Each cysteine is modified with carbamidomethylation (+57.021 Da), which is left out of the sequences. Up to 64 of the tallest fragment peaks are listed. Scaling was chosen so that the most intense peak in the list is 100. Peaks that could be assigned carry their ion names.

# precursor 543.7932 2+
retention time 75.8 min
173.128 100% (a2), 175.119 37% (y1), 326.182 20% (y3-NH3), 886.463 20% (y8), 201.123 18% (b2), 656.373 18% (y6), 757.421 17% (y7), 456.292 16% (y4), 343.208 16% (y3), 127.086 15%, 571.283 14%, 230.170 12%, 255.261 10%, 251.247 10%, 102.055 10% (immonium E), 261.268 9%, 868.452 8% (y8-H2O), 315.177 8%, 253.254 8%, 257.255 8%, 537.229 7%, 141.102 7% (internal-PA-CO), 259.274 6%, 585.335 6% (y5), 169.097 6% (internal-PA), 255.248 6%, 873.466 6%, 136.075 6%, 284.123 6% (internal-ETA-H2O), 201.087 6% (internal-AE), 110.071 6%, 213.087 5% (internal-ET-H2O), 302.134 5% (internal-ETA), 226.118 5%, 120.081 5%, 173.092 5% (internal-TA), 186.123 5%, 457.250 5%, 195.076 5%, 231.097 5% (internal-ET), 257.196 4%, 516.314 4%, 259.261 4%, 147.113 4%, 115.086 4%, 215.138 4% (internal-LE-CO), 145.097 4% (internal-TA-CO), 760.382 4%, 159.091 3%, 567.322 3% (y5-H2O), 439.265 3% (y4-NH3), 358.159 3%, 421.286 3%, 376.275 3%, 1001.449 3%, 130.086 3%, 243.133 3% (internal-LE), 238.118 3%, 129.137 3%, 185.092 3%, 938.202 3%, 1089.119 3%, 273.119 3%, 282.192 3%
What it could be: {"SLETAELPAR": "confident"}
Formula: C46H79N13O17; Error: +0.1 ppm; Share of listed intensity explained: 61%; Cleavages seen: 7 of 9; Precursor neutral mass: 1085.572 Da; Order not fixed by the main ion series: S1-L2, P8-A9

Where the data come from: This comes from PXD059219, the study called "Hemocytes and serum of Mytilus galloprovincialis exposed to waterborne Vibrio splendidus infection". The sample was prepared from Mytilus galloprovincialis. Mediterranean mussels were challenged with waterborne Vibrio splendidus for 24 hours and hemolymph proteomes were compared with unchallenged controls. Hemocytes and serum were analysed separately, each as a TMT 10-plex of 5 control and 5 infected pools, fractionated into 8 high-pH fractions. Experimental condition: run type: fraction series; material: hemocytes; tmt mix: 5 control and 5 Vibrio splendidus infected pools; fraction: high pH fraction 1. The peptides result from digestion with trypsin. The peptides were measured on LTQ Orbitrap Elite.